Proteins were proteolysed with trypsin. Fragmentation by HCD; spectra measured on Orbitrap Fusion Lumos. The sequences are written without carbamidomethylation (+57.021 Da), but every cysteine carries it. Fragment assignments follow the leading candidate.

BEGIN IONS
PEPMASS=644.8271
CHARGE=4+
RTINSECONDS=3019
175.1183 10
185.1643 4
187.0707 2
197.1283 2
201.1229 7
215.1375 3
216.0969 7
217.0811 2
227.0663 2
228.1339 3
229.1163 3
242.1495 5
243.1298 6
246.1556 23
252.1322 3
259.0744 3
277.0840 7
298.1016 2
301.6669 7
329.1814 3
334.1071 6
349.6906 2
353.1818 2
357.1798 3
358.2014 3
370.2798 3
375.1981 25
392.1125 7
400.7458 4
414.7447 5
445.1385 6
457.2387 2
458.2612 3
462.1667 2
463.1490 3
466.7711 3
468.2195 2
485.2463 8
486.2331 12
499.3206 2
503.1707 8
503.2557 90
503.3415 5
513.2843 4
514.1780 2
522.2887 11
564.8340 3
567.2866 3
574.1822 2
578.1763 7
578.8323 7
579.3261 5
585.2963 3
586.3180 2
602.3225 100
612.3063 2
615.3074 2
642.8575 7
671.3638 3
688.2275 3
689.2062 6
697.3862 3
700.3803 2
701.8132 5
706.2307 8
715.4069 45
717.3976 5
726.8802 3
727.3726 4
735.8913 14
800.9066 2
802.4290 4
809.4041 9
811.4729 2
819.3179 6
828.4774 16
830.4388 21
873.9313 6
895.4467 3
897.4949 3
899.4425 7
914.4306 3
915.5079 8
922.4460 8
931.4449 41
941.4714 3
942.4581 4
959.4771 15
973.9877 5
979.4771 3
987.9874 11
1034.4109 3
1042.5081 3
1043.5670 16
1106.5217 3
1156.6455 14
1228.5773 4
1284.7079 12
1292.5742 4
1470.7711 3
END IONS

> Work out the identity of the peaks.
175.1183 y1
187.0707 internal GE
201.1229 internal IS
216.0969 internal SQ
217.0811 internal TD
228.1339 internal VQ
229.1163 internal DI
242.1495 internal QI
243.1298 y4-H2O++
246.1556 y2
252.1322 y4++
259.0744 internal EM[Oxidation]-H2O
277.0840 internal EM[Oxidation]
301.6669 y5++
329.1814 internal ISQ
334.1071 internal GEM[Oxidation]
349.6906 b6-NH3++
358.2014 b6++
370.2798 b3
375.1981 y3
392.1125 internal M[Oxidation]ED
414.7447 b7++
457.2387 internal SQIQ
458.2612 b8++
462.1667 internal QGEM[Oxidation]
463.1490 internal GEM[Oxidation]E
485.2463 y4-H2O
486.2331 y4-NH3
499.3206 b4
503.2557 y4
513.2843 b9-H2O++
522.2887 b9++
578.8323 b10++
585.2963 y5-NH3
602.3225 y5
642.8575 b11++
671.3638 b12++
697.3862 b6-H2O
701.8132 y12-H2O++
715.4069 b6
726.8802 b13-H2O++
727.3726 b13-NH3++
735.8913 b13++
800.9066 b14-NH3++
809.4041 b14++
828.4774 b7
830.4388 y7
873.9313 b15++
897.4949 b8-H2O
915.5079 b8
922.4460 b16-H2O++
931.4449 b16++
941.4714 y8-H2O
942.4581 y8-NH3
959.4771 y8
979.4771 b17-NH3++
987.9874 b17++
1042.5081 y9-CH4SO
1043.5670 b9
1106.5217 y9
1156.6455 b10
1228.5773 y11-CH4SO
1284.7079 b11
1292.5742 y11
1470.7711 b13

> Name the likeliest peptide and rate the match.
KKLETDISQIQGEM[Oxidation]EDIVQEAR
Reliability: very high
Alternative assignments: -

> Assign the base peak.
m/z 602.3225 is due to y5, that is, the last 5 residues (VQEAR), charge 1+.